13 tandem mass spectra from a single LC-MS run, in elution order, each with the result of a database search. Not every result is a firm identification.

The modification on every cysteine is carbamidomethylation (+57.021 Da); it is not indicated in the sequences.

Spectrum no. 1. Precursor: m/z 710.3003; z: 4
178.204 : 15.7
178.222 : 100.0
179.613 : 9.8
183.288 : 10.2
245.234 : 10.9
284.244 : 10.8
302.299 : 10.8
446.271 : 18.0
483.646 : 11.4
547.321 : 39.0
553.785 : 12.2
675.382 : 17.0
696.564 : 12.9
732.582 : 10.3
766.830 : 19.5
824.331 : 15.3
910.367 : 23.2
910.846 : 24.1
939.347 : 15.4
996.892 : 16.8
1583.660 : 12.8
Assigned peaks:
- y3 +GK(gg)K, 446.27
- y4 +T, 547.32
- y6 +GA, 675.38
- b13^2, 766.83
- b14^2 +D, 824.33
- b16^2 +GD, 910.37
ID: SALEDKERDEDDEDGDGDGDGATGK(gg)K
Probability: 55%
Other candidates: SALEDKERDEDDEDGDGDGDGATGKK(gg), probability 5%
These differ only in where the modification sits.

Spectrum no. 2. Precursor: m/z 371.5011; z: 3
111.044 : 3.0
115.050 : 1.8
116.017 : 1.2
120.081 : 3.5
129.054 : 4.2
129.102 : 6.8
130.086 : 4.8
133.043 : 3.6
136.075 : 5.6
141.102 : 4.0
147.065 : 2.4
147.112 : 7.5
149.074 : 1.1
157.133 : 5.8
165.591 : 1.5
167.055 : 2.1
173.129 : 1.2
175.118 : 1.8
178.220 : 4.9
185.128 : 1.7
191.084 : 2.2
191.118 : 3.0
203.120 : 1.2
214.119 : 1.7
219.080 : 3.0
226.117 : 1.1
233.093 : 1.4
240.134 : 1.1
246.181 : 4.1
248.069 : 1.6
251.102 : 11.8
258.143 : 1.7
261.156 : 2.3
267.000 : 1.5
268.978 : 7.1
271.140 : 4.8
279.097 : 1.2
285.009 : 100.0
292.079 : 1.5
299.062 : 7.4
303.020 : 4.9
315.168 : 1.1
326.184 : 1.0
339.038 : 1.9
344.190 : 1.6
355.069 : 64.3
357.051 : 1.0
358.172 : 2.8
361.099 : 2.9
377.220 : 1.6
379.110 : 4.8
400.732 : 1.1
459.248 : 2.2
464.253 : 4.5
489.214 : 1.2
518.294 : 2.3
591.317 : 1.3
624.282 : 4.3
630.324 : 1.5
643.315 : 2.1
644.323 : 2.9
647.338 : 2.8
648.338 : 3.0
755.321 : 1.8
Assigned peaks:
- y1 +K, 147.11
- y2 +V, 246.18
- y3 +M, 377.22
- y4 +S, 464.25
- y5 +C, 624.28
- y6 +M, 755.32
- b2 +DK(gg), 358.17
- b3 +M, 489.21
- y1-18, 129.10
- y1-17, 130.09
- imm. C(cam), 133.04
ID: DK(gg)MCSMVK
Probability: 90%
Other candidates: none
Precursor mass error: -0.9 ppm
Bonds covered: 6 of 7
Protein: Small ribosomal subunit protein eS1 (RPS3A, P61247)
Protein's organism: Homo sapiens

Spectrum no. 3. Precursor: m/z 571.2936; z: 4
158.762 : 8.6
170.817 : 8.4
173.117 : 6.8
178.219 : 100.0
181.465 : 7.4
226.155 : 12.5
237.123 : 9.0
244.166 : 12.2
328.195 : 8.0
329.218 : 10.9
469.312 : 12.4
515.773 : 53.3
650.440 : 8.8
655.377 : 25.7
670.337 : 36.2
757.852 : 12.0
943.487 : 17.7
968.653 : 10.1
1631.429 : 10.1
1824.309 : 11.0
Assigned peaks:
- y2 +PK, 244.17
- y4 +PK, 469.31
- y6 +DA, 655.38
- y6^2, 328.20
- y12^2, 670.34
- b3 +KVT, 329.22
- b7, 943.49
- b12^2, 757.85
- y2-18, 226.16
ID: KVTK(gg)NEEPSEEEIDAPKPK
Probability: 70%
Other candidates: K(gg)VTKNEEPSEEEIDAPKPK, probability 20%
These differ only in where the modification sits.
Protein: Nucleolar RNA helicase 2 (DDX21, Q9NR30)
Protein's organism: Homo sapiens

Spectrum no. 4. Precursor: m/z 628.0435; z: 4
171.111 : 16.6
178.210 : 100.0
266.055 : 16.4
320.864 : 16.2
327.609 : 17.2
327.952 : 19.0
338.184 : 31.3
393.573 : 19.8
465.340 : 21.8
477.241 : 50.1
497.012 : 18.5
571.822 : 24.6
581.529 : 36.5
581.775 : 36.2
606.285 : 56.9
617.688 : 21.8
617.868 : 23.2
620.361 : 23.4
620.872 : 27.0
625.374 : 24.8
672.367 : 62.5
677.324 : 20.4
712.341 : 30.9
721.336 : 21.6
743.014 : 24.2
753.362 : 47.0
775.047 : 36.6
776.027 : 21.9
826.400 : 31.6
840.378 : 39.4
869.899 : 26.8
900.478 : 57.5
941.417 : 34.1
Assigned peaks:
- y4, 477.24
- y5 +E, 606.29
- y6 +F, 753.36
- y7 +S, 840.38
- y8 +T, 941.42
- b13^2, 677.32
- b16-18^2, 826.40
- b17-18^2, 869.90
ID: LSSGHK(gg)LGGDEGTSQTSFETSNR
Probability: 90%
Other candidates: none
Precursor mass error: -1.1 ppm
Bonds covered: 6 of 22
Protein: UBX domain-containing protein 8 (UBXN8, O00124)
Protein's organism: Homo sapiens

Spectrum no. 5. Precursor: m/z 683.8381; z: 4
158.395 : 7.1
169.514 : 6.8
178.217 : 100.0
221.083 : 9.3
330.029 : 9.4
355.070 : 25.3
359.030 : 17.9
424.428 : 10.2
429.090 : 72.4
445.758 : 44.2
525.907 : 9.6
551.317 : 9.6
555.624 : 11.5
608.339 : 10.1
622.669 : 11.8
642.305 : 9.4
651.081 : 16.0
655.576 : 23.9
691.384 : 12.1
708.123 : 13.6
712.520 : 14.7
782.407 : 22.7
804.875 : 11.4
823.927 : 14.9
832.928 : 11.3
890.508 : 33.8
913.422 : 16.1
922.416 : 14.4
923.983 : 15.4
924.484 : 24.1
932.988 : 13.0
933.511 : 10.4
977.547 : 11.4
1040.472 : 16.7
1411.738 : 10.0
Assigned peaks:
- y4, 551.32
- y6 +PK(gg), 890.51
- y6^2, 445.76
- y7 +S, 977.55
- b16-18^2, 804.88
ID: GGSGSHNWGTVKDELTESPK(gg)YIQK
Probability: 60%
Other candidates: none

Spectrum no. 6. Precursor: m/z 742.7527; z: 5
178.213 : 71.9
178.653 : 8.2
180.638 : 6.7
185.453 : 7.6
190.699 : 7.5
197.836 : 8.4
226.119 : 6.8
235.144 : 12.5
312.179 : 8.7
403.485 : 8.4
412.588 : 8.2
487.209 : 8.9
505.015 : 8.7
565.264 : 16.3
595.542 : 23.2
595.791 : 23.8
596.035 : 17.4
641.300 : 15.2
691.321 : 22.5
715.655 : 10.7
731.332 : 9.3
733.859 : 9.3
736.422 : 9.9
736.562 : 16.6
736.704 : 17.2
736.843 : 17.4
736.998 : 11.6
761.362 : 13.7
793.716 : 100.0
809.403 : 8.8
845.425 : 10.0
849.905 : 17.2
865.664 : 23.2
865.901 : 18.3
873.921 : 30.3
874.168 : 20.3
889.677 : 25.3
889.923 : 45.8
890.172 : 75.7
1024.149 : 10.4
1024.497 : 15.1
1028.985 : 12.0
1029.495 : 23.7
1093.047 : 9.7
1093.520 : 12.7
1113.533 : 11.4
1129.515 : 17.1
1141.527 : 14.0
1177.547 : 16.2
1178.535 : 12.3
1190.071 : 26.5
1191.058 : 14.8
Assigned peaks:
- y2 +HR, 312.18
- y5 +YSE, 691.32
- y9, 1129.52
- y9^2, 565.26
- y17^2, 1028.99
- y19^2 +PQ, 1141.53
- y19^3, 761.36
- y20^2 +P, 1190.07
- y20^3, 793.72
- b6, 641.30
- y17^2 M+1, 1029.50
ID: GPPPEYPFK(gg)GM(ox)PPQSVVCKPQEPGHFYSEHR
Probability: 60%
Other candidates: none

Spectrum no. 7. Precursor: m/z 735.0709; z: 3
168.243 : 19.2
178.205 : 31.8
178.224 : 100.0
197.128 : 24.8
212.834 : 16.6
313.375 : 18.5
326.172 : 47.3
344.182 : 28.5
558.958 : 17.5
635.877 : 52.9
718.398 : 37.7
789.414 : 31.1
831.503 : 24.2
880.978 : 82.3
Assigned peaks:
- y6, 789.41
- y12^2, 718.40
- y15^2 +PVE, 880.98
- b3 +LTE, 344.18
- b2-18, 197.13
- b3-18, 326.17
ID: LTEVPVEPVLTVHPESK(gg)SK
Probability: 55%
Other candidates: none

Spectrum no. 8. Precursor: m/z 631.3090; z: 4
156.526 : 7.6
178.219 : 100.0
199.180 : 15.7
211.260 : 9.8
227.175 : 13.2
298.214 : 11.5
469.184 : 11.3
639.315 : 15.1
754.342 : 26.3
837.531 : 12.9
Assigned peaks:
- y6, 639.32
- y7 +D, 754.34
- b2 +LL, 227.18
- b3 +A, 298.21
- a2, 199.18
ID: LLAAALK(gg)SHSGNISCMDFSSNGK
Probability: 60%
Other candidates: none

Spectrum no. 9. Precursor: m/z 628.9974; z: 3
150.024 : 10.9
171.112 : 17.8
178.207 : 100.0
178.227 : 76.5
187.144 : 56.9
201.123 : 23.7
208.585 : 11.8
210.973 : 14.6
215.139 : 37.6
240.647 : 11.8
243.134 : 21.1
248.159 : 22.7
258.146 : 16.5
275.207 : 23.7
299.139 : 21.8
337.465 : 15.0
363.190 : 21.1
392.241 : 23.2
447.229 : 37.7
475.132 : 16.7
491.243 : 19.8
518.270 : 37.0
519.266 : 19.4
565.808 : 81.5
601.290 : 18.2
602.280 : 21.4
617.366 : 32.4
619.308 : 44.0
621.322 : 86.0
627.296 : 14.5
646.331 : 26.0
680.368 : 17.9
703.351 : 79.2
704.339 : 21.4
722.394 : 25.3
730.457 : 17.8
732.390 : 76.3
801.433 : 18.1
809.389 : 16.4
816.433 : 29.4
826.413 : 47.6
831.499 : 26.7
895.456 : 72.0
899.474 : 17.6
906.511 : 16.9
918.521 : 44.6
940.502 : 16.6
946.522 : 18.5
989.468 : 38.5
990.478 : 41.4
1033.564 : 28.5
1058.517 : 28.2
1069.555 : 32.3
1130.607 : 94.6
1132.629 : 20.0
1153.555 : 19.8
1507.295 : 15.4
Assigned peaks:
- y4, 447.23
- y5 +A, 518.27
- y6 +Q, 646.33
- y7 +G, 703.35
- y8 +I, 816.43
- b2 +GL, 171.11
- b8, 940.50
- b9 +E, 1069.56
- b6-18, 680.37
- a3, 258.15
ID: GLDGIK(gg)ELEIGQAGSQR
Probability: 90%
Other candidates: none
Precursor mass error: +0.1 ppm
Bonds covered: 7 of 16
Protein: Condensin complex subunit 1 (NCAPD2, Q15021)
Protein's organism: Homo sapiens

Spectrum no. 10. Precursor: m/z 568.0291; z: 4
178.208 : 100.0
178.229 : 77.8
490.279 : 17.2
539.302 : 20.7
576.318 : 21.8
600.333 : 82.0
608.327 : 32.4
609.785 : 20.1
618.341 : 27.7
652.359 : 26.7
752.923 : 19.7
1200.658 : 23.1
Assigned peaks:
- y4, 490.28
- y5 +Q, 618.34
- y9^2, 600.33
ID: HTM(ox)MFSATFPK(gg)EIQMLAR
Probability: 30%
Other candidates: HTMM(ox)FSATFPK(gg)EIQMLAR, probability 30%
These differ only in where the modification sits.

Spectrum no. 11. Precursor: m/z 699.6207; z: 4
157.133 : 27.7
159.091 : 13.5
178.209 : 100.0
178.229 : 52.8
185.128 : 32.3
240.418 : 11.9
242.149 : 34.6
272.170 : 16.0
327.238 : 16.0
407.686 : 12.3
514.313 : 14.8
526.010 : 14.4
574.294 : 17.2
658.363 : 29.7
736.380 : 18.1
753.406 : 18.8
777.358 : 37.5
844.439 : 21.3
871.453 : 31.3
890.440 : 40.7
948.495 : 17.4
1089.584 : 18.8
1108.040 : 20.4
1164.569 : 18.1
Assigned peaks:
- y6, 777.36
- y7 +L, 890.44
- y18^2, 1164.57
- b2 +LA, 185.13
- b3 +G, 242.15
- a2, 157.13
- imm. W, 159.09
ID: LAGIINFQRPK(gg)DPNNLLNDWSQK
Probability: 60%
Other candidates: none

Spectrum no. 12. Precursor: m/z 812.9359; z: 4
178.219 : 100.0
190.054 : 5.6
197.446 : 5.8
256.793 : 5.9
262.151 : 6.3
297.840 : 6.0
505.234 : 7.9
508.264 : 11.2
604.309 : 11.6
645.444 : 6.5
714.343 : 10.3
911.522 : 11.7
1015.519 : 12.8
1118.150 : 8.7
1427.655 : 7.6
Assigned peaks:
- y2 +SR, 262.15
- y4 +QD, 505.23
- y5 +V, 604.31
- y10, 1015.52
- y10^2, 508.26
- y14, 1427.66
- y14^2, 714.34
- b14^2, 911.52
ID: LKPVHGLIFLFK(gg)WQPGEEPAGSVVQDSR
Probability: 35%
Other candidates: LK(gg)PVHGLIFLFKWQPGEEPAGSVVQDSR, probability 25%
These differ only in where the modification sits.

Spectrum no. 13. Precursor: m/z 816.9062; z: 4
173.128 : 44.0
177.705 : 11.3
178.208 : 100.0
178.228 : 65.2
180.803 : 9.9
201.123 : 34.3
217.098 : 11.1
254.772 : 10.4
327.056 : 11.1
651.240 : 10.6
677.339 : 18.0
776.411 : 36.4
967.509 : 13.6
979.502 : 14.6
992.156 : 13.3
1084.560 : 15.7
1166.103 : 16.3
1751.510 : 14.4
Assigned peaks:
- y4, 677.34
- y5 +V, 776.41
- y18^2, 1084.56
- y19^2 +Y, 1166.10
- b2 +SL, 201.12
- a2, 173.13
ID: SLEEFNDVYLVTHLMGADLNNIVK(gg)CQK
Probability: 60%
Other candidates: none

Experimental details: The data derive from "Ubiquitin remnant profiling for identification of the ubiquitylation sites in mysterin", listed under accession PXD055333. The analysed material came from Homo sapiens. Sample conditions: strain: HEK293T; material: cells; extract: K-ε-GG ubiquitin remnant peptide enrichment. The digestion used trypsin. Mass spectrometer Orbitrap Fusion Lumos, fragmentation HCD.